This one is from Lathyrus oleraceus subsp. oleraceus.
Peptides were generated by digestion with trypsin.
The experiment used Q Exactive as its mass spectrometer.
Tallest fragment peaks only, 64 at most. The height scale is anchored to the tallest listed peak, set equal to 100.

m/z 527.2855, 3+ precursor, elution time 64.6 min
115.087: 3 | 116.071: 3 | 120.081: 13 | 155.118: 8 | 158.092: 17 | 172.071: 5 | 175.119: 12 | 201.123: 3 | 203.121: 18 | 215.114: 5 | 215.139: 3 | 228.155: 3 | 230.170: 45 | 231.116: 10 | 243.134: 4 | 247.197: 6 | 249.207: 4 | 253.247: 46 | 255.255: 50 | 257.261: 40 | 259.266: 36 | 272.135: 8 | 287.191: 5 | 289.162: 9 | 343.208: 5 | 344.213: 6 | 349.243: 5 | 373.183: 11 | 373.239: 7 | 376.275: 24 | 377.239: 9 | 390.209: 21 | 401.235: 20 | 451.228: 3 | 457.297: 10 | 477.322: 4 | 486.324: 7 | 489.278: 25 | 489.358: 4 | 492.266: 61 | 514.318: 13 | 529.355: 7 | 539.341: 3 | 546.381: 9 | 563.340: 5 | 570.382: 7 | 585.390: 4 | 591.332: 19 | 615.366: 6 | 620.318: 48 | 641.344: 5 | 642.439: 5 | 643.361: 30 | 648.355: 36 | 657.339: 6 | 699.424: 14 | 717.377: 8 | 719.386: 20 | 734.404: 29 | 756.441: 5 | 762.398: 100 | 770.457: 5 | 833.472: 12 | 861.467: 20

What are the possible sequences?
(tmt)-FDVGNVVMVTGGR (confidence 99%)

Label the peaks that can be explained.
ion	m/z
b5	762.40
b2	492.27
y6	620.32
tag ion	230.17
b4	648.36
a5	734.40
y5	489.28
y4	390.21
b6	861.47
y7	719.39
b3	591.33
int(VM-CO)	203.12
y1-NH3	158.09
imm(F)	120.08
y1	175.12
a6	833.47
y4-NH3	373.18
int(VM)	231.12
b1	377.24
y3	289.16
y3-NH3	272.14
int(GN)	172.07
y2-NH3	215.11
a3	563.34
a1	349.24
int(VT)	201.12

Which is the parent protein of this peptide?
40S ribosomal protein S4 (KIW84_034093, A0A9D5B0S8, Pisum sativum), residues 235 to 247 (shared; other genes: 3).

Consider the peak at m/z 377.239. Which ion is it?
Peak m/z 377.239 -> b1: the first residue (F), charge 1+.

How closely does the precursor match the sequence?
Theoretical m/z 527.2870; mass error -2.8 ppm.

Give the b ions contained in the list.
b1, b2, b3, b4, b5 and b6.